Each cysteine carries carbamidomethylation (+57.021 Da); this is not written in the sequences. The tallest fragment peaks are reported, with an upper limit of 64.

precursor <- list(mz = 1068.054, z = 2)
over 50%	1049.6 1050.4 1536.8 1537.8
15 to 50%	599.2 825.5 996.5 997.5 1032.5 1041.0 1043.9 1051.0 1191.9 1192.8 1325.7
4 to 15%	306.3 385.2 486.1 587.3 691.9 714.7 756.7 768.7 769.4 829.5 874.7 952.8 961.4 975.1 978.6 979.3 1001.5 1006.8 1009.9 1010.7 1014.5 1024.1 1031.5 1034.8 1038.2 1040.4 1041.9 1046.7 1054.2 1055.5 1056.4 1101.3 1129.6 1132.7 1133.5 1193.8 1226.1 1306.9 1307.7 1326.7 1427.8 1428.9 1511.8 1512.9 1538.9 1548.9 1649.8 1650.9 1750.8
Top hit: DAGEILPNPVQTAELSDPLR [0.99]
Explained intensity: 36%
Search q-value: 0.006
Protein's organism: Chlamydomonas reinhardtii
Measured neutral mass: 2134.093 Da
Cleavage: one end was not made by the enzyme
Assignments: y3 at 385.2 | b5 at 486.1 | y5 at 587.3 | b6 at 599.2 | y14++ at 769.4 | y15++ at 825.5 | y7 at 829.5 | y18++ at 975.1 | y9 at 1001.5 | y10 at 1129.6 | y12 at 1325.7 | y12 iso1 at 1326.7 | y14 at 1536.8 | y14 iso1 at 1537.8 | b15 at 1548.9 | y15 at 1649.8 | y15 iso1 at 1650.9 | b17 at 1750.8

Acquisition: Organism of origin: Chlamydomonas reinhardtii. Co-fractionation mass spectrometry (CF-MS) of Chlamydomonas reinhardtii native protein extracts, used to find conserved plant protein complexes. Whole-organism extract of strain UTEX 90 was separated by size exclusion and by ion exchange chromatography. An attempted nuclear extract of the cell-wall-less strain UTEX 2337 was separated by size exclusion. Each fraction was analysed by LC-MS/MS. Sample details: run type: fraction series; strain: UTEX 2337 (cell wall-less); material: whole cells; extract: nuclear extract (CelLytic PN kit); method: size exclusion fractionation (BioSep-SEC-s4000), Orbitrap Fusion; fraction: 14. Proteolytic enzyme: trypsin. Expect fragment mass errors of up to 0.5 m/z.